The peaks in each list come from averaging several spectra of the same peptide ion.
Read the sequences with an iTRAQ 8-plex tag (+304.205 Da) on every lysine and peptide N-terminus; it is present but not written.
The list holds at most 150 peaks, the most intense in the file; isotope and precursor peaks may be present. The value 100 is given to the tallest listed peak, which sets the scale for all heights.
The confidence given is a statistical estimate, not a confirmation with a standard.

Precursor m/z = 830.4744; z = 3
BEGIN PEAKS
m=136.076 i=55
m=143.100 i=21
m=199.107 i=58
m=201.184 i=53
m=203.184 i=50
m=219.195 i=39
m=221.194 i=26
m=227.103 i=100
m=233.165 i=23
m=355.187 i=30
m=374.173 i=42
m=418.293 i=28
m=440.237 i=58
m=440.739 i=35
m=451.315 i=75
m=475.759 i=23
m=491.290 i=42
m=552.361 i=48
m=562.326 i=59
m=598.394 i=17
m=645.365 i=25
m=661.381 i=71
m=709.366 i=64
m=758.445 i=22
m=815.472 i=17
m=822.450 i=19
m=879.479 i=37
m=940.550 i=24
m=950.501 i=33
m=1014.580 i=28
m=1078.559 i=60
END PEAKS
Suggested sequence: WAM[+15.9949]LGAAGIFIPEFLTK (98%)
Modified residues: oxidation on M3
Formula: C105[13C]14H185N25[15N]2O28S
Calculated mass: 2488.4013 Da
Matched intensity: 42%
Bond coverage: 9 of 16
Stretches of unproven order: A7-G8, I9-L15
Identified fragments: 374.173 [int. PEF] | 451.315 [y1] | 491.290 [b1] | 552.361 [y2] | 562.326 [b2] | 645.365 [b3-CH4SO] | 709.366 [b3] | 758.445 [b4-CH4SO] | 815.472 [b5-CH4SO] | 822.450 [b4] | 879.479 [b5] | 950.501 [b6] | 1078.559 [b8]

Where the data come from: This one is from Arabidopsis thaliana. Ion dissociation was performed by HCD.